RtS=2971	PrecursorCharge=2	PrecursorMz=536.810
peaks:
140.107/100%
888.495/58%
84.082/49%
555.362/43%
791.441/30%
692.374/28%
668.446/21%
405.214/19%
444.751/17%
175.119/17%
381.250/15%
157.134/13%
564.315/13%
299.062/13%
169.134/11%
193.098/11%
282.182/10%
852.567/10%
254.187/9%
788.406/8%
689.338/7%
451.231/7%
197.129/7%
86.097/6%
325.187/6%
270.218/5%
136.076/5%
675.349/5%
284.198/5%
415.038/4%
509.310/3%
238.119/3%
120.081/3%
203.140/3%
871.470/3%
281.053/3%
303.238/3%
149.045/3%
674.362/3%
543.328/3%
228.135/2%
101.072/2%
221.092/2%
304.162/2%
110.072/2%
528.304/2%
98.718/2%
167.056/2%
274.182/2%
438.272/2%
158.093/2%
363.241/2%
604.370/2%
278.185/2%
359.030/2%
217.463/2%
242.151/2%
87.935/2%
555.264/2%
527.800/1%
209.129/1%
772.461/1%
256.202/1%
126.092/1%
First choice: K(+56.03)PVQIFER (0.80); or (+56.03)-KPVQIFER (0.10)
Taxon: Homo sapiens; Observed mass: 1071.605 Da
Fragment annotation for the first candidate:
immonium L/I 86.097
immonium Q 101.072
immonium F 120.081
a1 157.134
y1-NH3 158.093
int(PV-CO) 169.134
y1 175.119
int(PV) 197.129
int(VQ) 228.135
int(QI) 242.151
a2 254.187
b2 282.182
y2 304.162
int(PVQ) 325.187
b3-H2O 363.241
b3 381.250
int(PVQI) 438.272
y7++ 444.751
y3 451.231
b4 509.310
p-NH3++ 528.304
y4 564.315
y5-H2O 674.362
y5-NH3 675.349
y5 692.374
y6 791.441
y7-NH3 871.470
y7 888.495

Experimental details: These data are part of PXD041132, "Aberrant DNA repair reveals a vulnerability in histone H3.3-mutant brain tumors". organism=Homo sapiens. Sample details: strain: U2OS; material: cells (histone gel bands from total extract). Cleaved with trypsin. Acquired on Q Exactive HF with HCD.